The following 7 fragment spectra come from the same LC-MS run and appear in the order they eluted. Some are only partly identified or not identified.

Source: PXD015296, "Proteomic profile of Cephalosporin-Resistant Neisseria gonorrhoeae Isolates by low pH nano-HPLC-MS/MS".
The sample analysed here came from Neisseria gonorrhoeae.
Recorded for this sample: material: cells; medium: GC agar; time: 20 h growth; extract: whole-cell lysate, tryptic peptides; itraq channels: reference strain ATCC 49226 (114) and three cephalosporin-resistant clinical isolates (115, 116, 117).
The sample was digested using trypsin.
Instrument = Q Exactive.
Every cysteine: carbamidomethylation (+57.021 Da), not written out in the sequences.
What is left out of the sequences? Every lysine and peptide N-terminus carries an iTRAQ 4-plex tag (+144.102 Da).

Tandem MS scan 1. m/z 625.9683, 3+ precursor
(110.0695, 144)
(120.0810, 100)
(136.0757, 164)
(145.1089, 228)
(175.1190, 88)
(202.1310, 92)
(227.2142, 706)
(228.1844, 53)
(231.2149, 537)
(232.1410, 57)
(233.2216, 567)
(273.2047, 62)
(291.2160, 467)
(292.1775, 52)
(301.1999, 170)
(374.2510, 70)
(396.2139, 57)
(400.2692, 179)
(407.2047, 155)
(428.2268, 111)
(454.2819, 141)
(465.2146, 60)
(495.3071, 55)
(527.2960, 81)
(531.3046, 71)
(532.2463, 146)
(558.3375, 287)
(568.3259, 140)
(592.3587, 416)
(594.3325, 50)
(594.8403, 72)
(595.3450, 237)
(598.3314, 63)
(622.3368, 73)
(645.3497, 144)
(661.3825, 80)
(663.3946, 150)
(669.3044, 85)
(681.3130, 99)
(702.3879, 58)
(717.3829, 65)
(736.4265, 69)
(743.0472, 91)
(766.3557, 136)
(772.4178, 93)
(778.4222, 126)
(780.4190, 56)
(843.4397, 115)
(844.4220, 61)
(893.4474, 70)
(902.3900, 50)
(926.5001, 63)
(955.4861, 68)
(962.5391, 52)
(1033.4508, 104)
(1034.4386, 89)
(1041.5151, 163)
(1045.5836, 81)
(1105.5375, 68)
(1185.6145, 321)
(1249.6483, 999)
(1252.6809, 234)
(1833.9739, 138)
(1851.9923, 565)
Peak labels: 175.1190 is y1+ +R, 232.1410 is y2+ +G, 532.2463 is y6+, 669.3044 is y7+ +H, 766.3557 is y8+ +P, 1034.4386 is y10+ +DH(+15.99), 202.1310 is b1+ +G, 301.1999 is b2+ +V, 400.2692 is b3+ +V, 531.3046 is b4+ +M, 645.3497 is b5+ +N, 902.3900 is y9-NH3+, 273.2047 is a2+, 110.0695 is H immonium, 145.1089 is whole tag
Ranking:
1) GVVMNPVDH(+15.99)PHGGGEGR isolated at M+1 (65%)
2) anything else (35%)
Precursor neutral mass: 1874.883 Da (M+1 peak)

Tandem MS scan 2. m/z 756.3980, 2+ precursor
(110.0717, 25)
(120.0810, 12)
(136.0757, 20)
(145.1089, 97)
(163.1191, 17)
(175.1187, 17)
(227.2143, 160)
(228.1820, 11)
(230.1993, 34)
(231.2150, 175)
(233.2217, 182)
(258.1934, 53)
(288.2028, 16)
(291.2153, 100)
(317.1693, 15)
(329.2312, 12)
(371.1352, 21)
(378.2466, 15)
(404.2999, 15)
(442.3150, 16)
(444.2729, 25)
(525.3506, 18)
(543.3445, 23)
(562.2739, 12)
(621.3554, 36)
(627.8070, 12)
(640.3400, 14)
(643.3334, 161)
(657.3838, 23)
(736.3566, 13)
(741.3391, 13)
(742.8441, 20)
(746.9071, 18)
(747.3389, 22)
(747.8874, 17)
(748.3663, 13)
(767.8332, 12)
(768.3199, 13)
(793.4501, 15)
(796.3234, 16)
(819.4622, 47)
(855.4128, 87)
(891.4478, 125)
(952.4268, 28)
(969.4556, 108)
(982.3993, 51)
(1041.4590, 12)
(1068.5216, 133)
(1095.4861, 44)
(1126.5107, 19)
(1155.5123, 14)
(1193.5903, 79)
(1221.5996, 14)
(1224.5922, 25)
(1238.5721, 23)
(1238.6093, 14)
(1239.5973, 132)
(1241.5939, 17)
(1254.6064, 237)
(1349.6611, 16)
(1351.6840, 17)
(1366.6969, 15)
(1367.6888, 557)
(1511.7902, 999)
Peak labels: 291.2153 is y1+ +K, 404.2999 is y2+ +L, 621.3554 is y4+ +CG, 855.4128 is y6+ +PD(+21.98), 969.4556 is y7+ +N, 1068.5216 is y8+ +V, 1254.6064 is y9+ +W, 627.8070 is y9++, 258.1934 is b1+ +L, 444.2729 is b2+ +W, 543.3445 is b3+ +V, 657.3838 is b4+ +N, 891.4478 is b6+ +PD(+21.98), 741.3391 is y5-NH3+, 952.4268 is y7-NH3+, 230.1993 is a1+, 747.8874 is precursor-NH3++, 1511.7902 is precursor+, 145.1089 is whole tag
Ranking:
1) LWVNPDCGLK + a sodium ion in place of a proton (+21.982 Da) (site open) (90%)
Protein: 5-methyltetrahydropteroyltriglutamate--homocysteine methyltransferase (metE, Q5F863); Precursor neutral mass: 1510.781 Da

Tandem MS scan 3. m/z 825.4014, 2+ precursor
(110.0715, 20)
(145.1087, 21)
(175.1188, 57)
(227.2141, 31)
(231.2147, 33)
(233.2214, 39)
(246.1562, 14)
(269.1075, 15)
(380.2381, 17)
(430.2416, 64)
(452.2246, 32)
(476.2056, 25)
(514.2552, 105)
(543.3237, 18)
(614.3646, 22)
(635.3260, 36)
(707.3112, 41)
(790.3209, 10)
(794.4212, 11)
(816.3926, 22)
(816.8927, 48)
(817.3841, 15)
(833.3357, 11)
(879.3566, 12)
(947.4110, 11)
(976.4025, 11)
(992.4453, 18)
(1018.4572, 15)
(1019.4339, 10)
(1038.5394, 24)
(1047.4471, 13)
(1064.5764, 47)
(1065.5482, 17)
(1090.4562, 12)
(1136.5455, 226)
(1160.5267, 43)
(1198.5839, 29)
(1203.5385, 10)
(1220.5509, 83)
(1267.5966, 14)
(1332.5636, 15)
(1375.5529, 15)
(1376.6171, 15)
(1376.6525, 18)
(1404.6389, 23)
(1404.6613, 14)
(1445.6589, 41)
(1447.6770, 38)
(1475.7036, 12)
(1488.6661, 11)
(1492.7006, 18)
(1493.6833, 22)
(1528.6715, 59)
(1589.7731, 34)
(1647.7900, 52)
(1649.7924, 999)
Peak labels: 175.1188 is y1+ +R, 246.1562 is y2+ +A, 514.2552 is y4+ +MH, 1220.5509 is y11+, 430.2416 is b3+ +IGD, 543.3237 is b4+ +L, 614.3646 is b5+ +A, 1136.5455 is b10+, 1267.5966 is b11+ +M, 1404.6389 is b12+ +H, 1475.7036 is b13+ +A, 833.3357 is y8-NH3+, 1090.4562 is y10-NH3+, 1203.5385 is y11-NH3+, 1376.6525 is a12+, 816.3926 is precursor-H2O++, 816.8927 is precursor-NH3++, 1649.7924 is precursor+, 110.0715 is H immonium, 145.1087 is whole tag
Ranking:
1) IGDLAWAAGDMHAR, carrying a sodium ion in place of a proton (+21.982 Da) at an undetermined site (90%)
Precursor neutral mass: 1648.788 Da

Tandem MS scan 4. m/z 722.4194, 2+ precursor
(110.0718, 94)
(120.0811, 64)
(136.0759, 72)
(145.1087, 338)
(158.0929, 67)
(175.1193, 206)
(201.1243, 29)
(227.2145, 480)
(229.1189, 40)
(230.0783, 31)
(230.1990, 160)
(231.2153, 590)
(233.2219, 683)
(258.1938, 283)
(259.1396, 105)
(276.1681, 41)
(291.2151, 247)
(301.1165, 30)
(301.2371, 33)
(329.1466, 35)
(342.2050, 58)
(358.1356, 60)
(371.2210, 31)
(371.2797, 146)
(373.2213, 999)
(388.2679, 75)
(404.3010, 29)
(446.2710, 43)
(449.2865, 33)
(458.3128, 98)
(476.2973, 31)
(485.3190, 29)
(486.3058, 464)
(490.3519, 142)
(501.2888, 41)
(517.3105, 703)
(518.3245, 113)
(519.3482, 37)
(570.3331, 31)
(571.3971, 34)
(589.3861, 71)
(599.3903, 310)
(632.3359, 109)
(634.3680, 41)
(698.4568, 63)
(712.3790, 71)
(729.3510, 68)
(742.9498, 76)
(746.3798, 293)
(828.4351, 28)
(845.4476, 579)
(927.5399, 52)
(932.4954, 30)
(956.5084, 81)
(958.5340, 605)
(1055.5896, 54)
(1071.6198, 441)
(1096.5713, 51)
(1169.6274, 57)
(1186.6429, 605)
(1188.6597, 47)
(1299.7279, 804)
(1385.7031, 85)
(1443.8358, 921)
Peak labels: 175.1193 is y1+ +R, 276.1681 is y2+ +T, 446.2710 is y4+ +GI, 517.3105 is y5+ +A, 632.3359 is y6+ +N(+0.98), 746.3798 is y7+ +N, 845.4476 is y8+ +V, 958.5340 is y9+ +L, 1071.6198 is y10+ +I, 1186.6429 is y11+ +D, 258.1938 is b1+ +L, 373.2213 is b2+ +D, 486.3058 is b3+ +I, 599.3903 is b4+ +L, 698.4568 is b5+ +V, 1055.5896 is b9+, 158.0929 is y1-NH3+, 259.1396 is y2-NH3+, 729.3510 is y7-NH3+, 1169.6274 is y11-NH3+, 230.1990 is a1+, 458.3128 is a3+, 571.3971 is a4+, 1443.8358 is precursor+, 201.1243 is int(DI-CO), 229.1189 is int(DI), 230.0783 is int(NN(+0.98)), 301.1165 is int(NN(+0.98)A), 329.1466 is int(VNN(+0.98)), 342.2050 is int(DIL), 358.1356 is int(NN(+0.98)AG), 145.1087 is whole tag
Ranking:
1) LDILVNN(+0.98)AGITR (99%)
Monoisotopic mass: 1442.8215 Da; Intensity explained: 64%; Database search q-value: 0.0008; Protein: 3-oxoacyl-[acyl-carrier-protein] reductase (fabG, A0A4T9VSS8); Precursor neutral mass: 1442.824 Da

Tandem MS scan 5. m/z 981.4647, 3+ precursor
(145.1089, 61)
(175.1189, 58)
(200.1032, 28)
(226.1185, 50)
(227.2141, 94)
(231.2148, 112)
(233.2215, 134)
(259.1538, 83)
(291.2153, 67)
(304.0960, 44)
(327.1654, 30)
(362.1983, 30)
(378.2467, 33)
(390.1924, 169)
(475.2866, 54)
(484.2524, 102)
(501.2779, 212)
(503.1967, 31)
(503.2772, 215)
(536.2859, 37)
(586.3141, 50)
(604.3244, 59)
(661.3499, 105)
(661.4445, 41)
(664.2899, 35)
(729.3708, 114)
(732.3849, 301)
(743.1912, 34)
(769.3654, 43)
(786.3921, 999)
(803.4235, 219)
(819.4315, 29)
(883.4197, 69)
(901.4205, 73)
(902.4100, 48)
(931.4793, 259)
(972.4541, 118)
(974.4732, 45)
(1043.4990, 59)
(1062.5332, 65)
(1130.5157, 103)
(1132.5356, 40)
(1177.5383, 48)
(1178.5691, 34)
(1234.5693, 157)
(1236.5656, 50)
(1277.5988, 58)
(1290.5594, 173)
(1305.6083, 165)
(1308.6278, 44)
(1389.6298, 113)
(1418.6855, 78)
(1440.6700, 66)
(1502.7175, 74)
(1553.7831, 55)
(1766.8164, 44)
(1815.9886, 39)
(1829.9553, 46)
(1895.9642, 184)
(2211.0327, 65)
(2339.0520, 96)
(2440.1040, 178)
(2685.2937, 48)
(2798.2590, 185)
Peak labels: none
Ranking: unidentified
Precursor neutral mass: 2941.372 Da

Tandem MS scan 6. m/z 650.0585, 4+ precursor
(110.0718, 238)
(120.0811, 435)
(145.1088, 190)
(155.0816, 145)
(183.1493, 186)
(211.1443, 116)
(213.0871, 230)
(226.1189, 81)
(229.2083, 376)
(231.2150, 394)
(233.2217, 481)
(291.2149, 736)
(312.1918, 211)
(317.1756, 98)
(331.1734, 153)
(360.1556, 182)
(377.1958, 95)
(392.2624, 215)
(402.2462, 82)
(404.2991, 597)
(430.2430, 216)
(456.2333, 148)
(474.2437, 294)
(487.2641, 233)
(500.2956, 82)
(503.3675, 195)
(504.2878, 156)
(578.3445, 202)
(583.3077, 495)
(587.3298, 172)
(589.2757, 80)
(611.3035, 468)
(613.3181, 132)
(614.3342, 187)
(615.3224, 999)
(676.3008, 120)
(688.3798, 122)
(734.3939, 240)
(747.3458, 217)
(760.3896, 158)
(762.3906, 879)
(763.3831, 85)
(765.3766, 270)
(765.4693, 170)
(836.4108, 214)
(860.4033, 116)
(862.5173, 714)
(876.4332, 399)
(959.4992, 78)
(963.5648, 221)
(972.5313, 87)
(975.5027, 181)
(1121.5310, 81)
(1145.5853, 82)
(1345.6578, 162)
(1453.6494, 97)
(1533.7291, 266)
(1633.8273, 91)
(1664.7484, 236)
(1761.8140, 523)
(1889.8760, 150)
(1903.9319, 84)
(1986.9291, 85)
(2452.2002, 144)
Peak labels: 291.2149 is y1+ +K, 392.2624 is y2+ +T, 578.3445 is y3+ +W, 1145.5853 is y8+, 1345.6578 is y10+ +AE, 1533.7291 is y12+ +GM, 1664.7484 is y13+ +M, 1761.8140 is y14+ +P, 1889.8760 is y16+ +GA, 1986.9291 is y17+ +P, 474.2437 is b4+, 611.3035 is b5+ +H, 765.3766 is b7+ +PG, 836.4108 is b8+ +A, 1121.5310 is b11+ +PMG, 456.2333 is b4-H2O+, 583.3077 is a5+, 226.1189 is int(PGA), 110.0718 is H immonium, 145.1088 is whole tag
Ranking:
1) ANSGHPGAPMGMAEMAETLWTK + a sodium ion in place of a proton (+21.982 Da) (site open) (90%)
Precursor neutral mass: 2596.205 Da

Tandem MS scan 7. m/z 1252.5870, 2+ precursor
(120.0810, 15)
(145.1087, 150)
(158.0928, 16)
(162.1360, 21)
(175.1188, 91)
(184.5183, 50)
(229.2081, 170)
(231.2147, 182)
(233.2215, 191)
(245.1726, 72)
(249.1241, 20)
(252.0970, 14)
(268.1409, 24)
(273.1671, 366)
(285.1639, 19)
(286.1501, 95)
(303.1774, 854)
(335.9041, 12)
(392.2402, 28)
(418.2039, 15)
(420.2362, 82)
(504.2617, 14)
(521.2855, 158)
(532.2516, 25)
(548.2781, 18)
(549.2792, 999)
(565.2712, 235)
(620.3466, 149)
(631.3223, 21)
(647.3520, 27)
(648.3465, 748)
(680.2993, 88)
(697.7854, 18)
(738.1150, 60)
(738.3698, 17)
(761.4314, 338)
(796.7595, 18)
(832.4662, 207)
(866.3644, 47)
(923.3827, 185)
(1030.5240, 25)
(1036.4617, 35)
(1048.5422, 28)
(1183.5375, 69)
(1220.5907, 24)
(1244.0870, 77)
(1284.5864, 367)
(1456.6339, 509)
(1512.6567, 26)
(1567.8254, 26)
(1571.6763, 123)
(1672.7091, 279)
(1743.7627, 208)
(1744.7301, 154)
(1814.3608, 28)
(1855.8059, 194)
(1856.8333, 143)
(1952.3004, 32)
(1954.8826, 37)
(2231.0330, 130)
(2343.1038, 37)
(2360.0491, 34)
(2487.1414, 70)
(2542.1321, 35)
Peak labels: 175.1188 is y1+ +R, 303.1774 is y2+ +Q, 418.2039 is y3+ +D, 565.2712 is y4+ +F, 680.2993 is y5+ +D, 866.3644 is y7+ +GE, 923.3827 is y8+ +G, 1036.4617 is y9+ +L, 1183.5375 is y10+ +F, 1284.5864 is y11+ +T, 1456.6339 is y13+ +GD, 1672.7091 is y15+ +TN(+0.98), 1856.8333 is y17+ +LA, 273.1671 is b1+ +Q, 420.2362 is b2+ +F, 549.2792 is b3+ +E, 648.3465 is b4+ +V, 761.4314 is b5+ +L, 832.4662 is b6+ +A, 1048.5422 is b8+ +TN(+0.98), 1220.5907 is b10+ +GD, 158.0928 is y1-NH3+, 286.1501 is y2-NH3+, 532.2516 is b3-NH3+, 631.3223 is b4-NH3+, 1030.5240 is b8-H2O+, 245.1726 is a1+, 392.2402 is a2+, 521.2855 is a3+, 249.1241 is int(TF), 120.0810 is F immonium, 145.1087 is whole tag
Ranking:
1) QFEVLATN(+0.98)GDTFLGGEDFDQR (99%)
Monoisotopic mass: 2503.1625 Da; Intensity explained: 74%; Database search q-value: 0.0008; Protein: Chaperone protein DnaK (dnaK, Q5F6W5); Precursor neutral mass: 2503.159 Da